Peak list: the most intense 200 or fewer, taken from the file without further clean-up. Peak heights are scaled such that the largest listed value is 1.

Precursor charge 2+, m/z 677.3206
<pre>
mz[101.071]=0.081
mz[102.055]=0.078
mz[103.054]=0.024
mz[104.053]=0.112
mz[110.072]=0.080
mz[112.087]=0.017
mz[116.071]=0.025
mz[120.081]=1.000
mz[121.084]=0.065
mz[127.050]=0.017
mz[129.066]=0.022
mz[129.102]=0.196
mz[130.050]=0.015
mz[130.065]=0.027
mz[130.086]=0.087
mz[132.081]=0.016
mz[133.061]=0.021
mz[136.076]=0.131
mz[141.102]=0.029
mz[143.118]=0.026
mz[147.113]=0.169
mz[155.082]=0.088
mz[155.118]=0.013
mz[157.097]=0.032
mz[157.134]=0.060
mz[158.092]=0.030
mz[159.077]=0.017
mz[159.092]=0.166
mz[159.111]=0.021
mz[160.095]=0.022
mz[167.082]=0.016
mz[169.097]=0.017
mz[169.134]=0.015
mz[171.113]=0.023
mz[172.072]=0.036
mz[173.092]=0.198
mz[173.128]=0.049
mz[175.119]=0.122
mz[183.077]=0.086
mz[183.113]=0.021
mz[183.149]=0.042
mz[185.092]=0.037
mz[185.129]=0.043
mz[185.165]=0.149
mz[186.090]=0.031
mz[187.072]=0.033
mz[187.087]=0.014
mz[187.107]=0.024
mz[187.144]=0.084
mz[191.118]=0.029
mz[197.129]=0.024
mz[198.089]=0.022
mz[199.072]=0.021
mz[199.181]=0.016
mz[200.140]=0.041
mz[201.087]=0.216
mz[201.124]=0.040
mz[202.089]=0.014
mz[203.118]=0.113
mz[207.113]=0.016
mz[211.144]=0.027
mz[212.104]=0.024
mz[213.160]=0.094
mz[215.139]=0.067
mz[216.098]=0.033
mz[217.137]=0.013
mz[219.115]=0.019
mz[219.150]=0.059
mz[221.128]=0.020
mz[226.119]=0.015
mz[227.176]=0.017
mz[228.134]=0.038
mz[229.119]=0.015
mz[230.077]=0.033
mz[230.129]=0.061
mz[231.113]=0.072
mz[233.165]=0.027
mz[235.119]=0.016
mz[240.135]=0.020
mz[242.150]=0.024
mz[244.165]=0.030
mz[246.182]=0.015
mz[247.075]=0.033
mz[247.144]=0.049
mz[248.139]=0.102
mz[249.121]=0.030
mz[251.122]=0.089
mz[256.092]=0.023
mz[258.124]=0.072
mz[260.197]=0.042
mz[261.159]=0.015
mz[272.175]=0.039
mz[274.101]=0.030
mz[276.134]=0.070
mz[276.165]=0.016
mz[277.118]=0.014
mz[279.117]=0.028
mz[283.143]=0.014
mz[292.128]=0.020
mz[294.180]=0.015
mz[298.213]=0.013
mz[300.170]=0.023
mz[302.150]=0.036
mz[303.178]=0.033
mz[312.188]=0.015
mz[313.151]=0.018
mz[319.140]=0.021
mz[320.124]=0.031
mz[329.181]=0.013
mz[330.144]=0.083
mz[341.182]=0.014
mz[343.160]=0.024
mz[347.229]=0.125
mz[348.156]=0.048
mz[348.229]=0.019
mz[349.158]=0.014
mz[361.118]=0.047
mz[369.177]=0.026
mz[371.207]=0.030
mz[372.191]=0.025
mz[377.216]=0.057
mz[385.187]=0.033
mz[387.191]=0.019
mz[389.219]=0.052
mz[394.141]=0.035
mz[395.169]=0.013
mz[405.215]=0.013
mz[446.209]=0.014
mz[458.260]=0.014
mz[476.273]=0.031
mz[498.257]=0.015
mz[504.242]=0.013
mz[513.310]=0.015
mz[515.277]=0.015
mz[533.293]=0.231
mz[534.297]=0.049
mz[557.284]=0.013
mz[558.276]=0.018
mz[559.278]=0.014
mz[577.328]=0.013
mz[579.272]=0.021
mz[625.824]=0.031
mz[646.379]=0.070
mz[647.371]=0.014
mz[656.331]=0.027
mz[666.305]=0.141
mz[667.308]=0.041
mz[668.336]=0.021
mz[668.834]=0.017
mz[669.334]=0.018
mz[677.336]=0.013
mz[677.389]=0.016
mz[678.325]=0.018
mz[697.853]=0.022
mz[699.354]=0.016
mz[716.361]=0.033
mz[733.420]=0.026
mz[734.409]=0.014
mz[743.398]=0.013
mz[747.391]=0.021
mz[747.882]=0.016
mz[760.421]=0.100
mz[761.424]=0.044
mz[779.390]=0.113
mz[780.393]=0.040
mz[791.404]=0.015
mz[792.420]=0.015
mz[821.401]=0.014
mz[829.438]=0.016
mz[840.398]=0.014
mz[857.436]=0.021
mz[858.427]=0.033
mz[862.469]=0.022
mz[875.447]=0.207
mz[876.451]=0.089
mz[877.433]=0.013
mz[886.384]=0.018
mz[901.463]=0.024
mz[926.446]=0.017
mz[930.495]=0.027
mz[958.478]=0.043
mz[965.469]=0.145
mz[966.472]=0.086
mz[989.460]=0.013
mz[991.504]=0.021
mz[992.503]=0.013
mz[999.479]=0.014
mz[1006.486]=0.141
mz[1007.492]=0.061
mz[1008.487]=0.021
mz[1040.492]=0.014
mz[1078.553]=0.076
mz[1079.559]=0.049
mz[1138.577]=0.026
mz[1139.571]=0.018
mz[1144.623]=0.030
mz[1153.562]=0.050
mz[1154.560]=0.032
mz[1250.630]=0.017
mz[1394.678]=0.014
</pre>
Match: EAFMDNIGESLK (prob. 0.99)
Modifications: none; Calculated mass: 1352.6282 Da; Share of listed intensity explained: 47%; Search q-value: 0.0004; Protein's organism: Drosophila melanogaster; Stretches of unproven order: E1-A2
Peak labels:
| m/z | ion |
|---|---|
| 102.055 | a1 |
| 104.053 | imm. M |
| 120.081 | imm. F |
| 121.084 | imm. F isotope |
| 129.102 | y1-H2O |
| 130.086 | y1-NH3 |
| 143.118 | internal IG-CO |
| 147.113 | y1 |
| 159.077 | internal GE-CO |
| 171.113 | internal IG |
| 173.092 | a2 |
| 173.128 | internal SL-CO |
| 183.077 | b2-H2O |
| 183.113 | internal SL-H2O |
| 187.072 | internal GE |
| 191.118 | internal AF-CO |
| 200.140 | internal NI-CO |
| 201.087 | b2 |
| 201.124 | internal SL |
| 202.089 | b2 isotope |
| 219.115 | internal AF |
| 228.134 | internal NI |
| 230.077 | internal DN |
| 247.075 | internal MD |
| 251.122 | internal FM-CO |
| 260.197 | y2 |
| 279.117 | internal FM |
| 330.144 | b3-H2O |
| 343.160 | internal DNI |
| 347.229 | y3 |
| 348.156 | b3 |
| 348.229 | y3 isotope |
| 349.158 | b3 isotope |
| 361.118 | internal MDN |
| 387.191 | internal IGES |
| 394.141 | internal FMD |
| 458.260 | y4-H2O |
| 476.273 | y4 |
| 515.277 | y5-H2O |
| 533.293 | y5 |
| 534.297 | y5 isotope |
| 646.379 | y6 |
| 743.398 | y7-NH3 |
| 760.421 | y7 |
| 761.424 | y7 isotope |
| 857.436 | y8-H2O |
| 858.427 | y8-NH3 |
| 875.447 | y8 |
| 876.451 | y8 isotope |
| 989.460 | y9-NH3 |
| 1006.486 | y9 |
| 1007.492 | y9 isotope |
| 1153.562 | y10 |
| 1154.560 | y10 isotope |

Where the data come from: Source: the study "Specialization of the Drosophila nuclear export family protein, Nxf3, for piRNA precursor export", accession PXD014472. Origin (species): Drosophila melanogaster. The study asks how piRNA precursors from dual-strand clusters in Drosophila ovaries are exported from the nucleus, and identifies Bootlegger and Nxf3 as required factors. Nxf3 was immunoprecipitated from wild-type ovaries and its co-purifying proteins were identified by mass spectrometry. Experimental condition: strain: w1118; material: ovary; genotype: wild type (control); time: 3-5 days old; treatment: Nxf3 immunoprecipitation; extract: anti-Nxf3 immunoprecipitate, on-bead trypsin digest. The digesting enzyme was trypsin. The measurements used Q Exactive HF as the mass spectrometer and HCD for fragmentation.